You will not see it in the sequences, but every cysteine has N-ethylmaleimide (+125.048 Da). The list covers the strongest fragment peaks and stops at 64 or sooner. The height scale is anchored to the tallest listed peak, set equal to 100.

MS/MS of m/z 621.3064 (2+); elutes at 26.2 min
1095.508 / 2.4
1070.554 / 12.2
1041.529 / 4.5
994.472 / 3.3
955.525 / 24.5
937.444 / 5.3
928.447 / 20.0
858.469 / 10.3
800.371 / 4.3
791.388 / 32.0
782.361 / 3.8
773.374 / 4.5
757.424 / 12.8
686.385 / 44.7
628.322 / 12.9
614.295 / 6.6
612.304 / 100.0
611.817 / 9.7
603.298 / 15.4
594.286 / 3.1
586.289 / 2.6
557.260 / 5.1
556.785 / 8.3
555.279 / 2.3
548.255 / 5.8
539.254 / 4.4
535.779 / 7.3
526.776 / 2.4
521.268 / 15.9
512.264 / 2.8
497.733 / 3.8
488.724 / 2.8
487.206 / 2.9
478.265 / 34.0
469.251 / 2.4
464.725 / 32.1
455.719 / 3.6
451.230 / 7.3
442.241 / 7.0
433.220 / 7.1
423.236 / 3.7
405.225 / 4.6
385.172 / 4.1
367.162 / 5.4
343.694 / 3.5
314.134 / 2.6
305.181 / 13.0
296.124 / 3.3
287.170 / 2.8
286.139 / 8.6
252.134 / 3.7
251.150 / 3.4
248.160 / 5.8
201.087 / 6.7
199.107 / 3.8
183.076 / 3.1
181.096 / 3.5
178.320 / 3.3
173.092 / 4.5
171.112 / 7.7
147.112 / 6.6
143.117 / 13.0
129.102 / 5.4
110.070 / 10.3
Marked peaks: 147.112 [y1 +K] | 248.160 [y2 +T] | 305.181 [y3 +G] | 442.241 [y4 +H] | 628.322 [y5 +W] | 791.388 [y6 +Y] | 928.447 [y7 +H] | 464.725 [y7++] | 1041.529 [y8 +L] | 521.268 [y8++] | 556.785 [y9++ +A] | 201.087 [b2 +EA] | 451.230 [b4 +LH] | 614.295 [b5 +Y] | 800.371 [b6 +W] | 937.444 [b7 +H] | 994.472 [b8 +G] | 497.733 [b8++] | 1095.508 [b9 +T] | 548.255 [b9++] | 129.102 [y1-H2O] | 287.170 [y3-H2O] | 773.374 [y6-H2O] | 455.719 [y7-H2O++] | 512.264 [y8-H2O++] | 183.076 [b2-H2O] | 433.220 [b4-H2O] | 782.361 [b6-H2O] | 488.724 [b8-H2O++] | 539.254 [b9-H2O++] | 173.092 [a2] | 423.236 [a4] | 612.304 [precursor-H2O++] | 251.150 [int(LH)] | 110.070 [Imm-H]
Putative IDs:
1. EALHYWHGTK (99%)
Modifications: none | Chemical formula: C58H80N16O15 | Calculated mass: 1240.5989 Da | Cleavages seen: 9 of 9 | Observed mass: 1240.598 Da

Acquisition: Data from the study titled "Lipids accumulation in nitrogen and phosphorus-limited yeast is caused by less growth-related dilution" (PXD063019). Organisms in this study: Yarrowia lipolytica and Rhodotorula toruloides. Recorded for this sample: strain: IFO0880; material: cells; method: label-free data-dependent acquisition, Orbitrap Fusion Lumos. Proteins were proteolysed with trypsin. Acquired with HCD fragmentation.